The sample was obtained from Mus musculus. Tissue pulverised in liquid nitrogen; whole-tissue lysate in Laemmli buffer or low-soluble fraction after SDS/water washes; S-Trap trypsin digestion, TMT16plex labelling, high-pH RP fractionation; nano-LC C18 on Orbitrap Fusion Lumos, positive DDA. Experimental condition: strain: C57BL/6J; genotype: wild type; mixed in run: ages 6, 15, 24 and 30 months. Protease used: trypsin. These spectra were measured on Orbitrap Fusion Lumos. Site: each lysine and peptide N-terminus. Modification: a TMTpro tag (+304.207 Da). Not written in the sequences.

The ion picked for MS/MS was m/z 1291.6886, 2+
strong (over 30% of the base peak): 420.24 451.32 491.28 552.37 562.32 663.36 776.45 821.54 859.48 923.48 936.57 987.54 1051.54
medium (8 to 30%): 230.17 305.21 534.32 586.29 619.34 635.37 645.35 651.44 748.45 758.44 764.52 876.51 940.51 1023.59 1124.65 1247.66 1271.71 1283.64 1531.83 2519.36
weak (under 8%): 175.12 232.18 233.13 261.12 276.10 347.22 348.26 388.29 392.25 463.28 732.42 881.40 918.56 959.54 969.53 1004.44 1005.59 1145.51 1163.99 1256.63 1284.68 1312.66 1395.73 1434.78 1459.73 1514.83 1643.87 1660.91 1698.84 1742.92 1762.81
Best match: DAATIM(ox)QPYFTSN(deam)GLVTK (99%)
Precursor mass error: +1.2 ppm; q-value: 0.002; Protein match: Cytoplasmic dynein 1 heavy chain 1 (Dync1h1, Q9JHU4); Taxon: Mus musculus; Observed mass: 2581.363 Da; Stretches of unproven order: none
Marked peaks:
233.13	internal-PY-CO
261.12	internal-PY
276.10	internal-M(ox)Q
305.21	intact tag
392.25	a1
420.24	b1
451.32	y1
463.28	a2
491.28	b2
534.32	a3
552.37	y2
562.32	b3
635.37	a4
645.35	b4-H2O
651.44	y3
663.36	b4
748.45	a5
758.44	b5-H2O
764.52	y4
776.45	b5
821.54	y5
859.48	b6-CH4SO
918.56	y6-H2O
923.48	b6
936.57	y6
987.54	b7-CH4SO
1005.59	y7-H2O
1023.59	y7
1051.54	b7
1124.65	y8
1247.66	b9-CH4SO
1271.71	y9
1434.78	y10
1531.83	y11
1742.92	y13-CH4SO